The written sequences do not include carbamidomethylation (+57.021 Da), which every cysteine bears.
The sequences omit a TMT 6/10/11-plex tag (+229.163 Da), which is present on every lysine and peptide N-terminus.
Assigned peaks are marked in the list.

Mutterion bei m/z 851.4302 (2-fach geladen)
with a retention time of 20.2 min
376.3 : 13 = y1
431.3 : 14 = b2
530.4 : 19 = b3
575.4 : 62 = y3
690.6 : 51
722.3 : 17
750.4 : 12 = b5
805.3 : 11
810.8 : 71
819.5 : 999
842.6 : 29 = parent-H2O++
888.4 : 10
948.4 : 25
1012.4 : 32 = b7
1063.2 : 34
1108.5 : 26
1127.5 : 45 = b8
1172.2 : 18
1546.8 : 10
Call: NSVGYM(+15.99)DDQAK - 0.99
Chemical formula: C66[13C]8H118N16[15N]2O25S
Calculated monoisotopic mass: 1700.8445 Da
Precursor mass error: +0.8 ppm
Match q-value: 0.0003
Species: Homo sapiens
Measured neutral mass: 1700.846 Da
Order not shown by the fragments: N1-S2, G4-Y5, M6-D7, Q9-A10

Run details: Sampled organism(s): Homo sapiens. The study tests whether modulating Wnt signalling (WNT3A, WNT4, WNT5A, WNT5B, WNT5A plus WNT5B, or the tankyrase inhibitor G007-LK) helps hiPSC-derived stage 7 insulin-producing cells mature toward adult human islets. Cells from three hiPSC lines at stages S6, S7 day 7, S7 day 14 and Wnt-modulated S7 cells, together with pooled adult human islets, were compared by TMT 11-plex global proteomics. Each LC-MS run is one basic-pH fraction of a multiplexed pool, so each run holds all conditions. Conditions of this sample: run type: fraction series; material: hiPSC-derived pancreatic endocrine cells and adult pancreatic islets (mixed in TMT pool); extract: basic pH reversed-phase peptide fraction. Proteins were cut into peptides with trypsin. Instrument: Orbitrap Fusion; fragmentation: CID. Expect fragment mass errors of up to 0.5 m/z.